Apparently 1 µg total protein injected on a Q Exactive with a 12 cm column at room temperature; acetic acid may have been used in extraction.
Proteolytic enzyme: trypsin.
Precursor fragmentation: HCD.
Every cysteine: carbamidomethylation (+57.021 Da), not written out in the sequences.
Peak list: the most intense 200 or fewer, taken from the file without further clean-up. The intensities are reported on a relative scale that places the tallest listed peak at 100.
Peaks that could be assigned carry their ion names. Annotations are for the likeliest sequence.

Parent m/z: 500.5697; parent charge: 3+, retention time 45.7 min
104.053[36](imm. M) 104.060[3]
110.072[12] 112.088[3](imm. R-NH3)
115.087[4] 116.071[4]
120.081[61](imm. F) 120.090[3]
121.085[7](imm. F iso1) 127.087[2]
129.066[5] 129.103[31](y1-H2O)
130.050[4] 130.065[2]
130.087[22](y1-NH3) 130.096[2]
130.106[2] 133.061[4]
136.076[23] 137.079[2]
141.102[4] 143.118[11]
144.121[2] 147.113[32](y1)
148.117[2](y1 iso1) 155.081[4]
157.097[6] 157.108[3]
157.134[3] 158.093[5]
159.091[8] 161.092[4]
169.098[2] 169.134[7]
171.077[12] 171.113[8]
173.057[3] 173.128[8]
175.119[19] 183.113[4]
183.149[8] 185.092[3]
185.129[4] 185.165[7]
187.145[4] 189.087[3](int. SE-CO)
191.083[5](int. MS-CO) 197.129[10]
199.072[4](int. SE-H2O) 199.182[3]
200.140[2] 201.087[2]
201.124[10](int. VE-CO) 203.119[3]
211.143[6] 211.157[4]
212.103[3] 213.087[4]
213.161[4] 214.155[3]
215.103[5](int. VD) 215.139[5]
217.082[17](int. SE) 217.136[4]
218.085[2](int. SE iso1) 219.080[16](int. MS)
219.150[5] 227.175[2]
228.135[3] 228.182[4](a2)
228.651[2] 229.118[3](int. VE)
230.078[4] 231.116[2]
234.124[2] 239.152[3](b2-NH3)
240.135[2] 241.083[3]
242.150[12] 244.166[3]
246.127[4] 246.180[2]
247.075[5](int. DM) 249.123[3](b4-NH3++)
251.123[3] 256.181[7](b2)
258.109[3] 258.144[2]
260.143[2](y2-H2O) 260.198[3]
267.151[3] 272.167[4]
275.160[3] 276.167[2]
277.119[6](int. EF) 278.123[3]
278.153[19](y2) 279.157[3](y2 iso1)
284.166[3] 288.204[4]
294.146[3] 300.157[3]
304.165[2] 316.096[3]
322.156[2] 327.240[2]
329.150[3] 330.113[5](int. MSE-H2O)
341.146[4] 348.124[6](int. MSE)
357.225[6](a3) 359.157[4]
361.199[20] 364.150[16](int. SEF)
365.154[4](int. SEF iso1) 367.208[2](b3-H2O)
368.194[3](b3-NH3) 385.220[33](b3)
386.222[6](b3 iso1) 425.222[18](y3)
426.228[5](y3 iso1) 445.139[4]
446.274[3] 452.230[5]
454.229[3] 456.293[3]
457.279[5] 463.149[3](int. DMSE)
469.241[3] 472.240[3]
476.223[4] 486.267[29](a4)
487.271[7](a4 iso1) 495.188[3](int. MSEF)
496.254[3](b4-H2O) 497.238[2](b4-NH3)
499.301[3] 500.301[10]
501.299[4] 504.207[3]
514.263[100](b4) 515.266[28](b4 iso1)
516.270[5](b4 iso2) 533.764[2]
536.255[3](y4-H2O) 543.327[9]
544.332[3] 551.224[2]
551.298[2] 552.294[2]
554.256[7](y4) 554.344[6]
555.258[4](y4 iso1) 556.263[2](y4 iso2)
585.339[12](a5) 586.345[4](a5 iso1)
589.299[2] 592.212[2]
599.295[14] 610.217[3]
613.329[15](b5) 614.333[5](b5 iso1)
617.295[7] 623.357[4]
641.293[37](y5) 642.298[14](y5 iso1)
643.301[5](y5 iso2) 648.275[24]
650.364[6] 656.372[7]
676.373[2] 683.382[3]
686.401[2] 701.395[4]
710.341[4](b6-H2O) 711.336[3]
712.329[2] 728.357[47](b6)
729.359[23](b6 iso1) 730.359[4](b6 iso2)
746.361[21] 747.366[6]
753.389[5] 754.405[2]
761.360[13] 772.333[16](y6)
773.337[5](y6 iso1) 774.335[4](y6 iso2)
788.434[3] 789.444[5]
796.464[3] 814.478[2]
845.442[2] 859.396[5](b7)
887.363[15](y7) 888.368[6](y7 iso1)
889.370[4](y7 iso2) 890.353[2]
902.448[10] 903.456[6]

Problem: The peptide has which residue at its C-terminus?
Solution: Lysine, written K.

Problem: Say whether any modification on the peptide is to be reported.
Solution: No modification to report.

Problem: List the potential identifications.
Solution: RVEEVDMSEFMK [99%]

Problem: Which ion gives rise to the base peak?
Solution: That's b4 at m/z 514.263, in other words the first 4 residues (RVEE), charge 1+.

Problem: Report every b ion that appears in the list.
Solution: b2, b3, b4, b5, b6 and b7.

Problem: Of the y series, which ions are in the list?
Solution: y1, y2, y3, y4, y5, y6 and y7.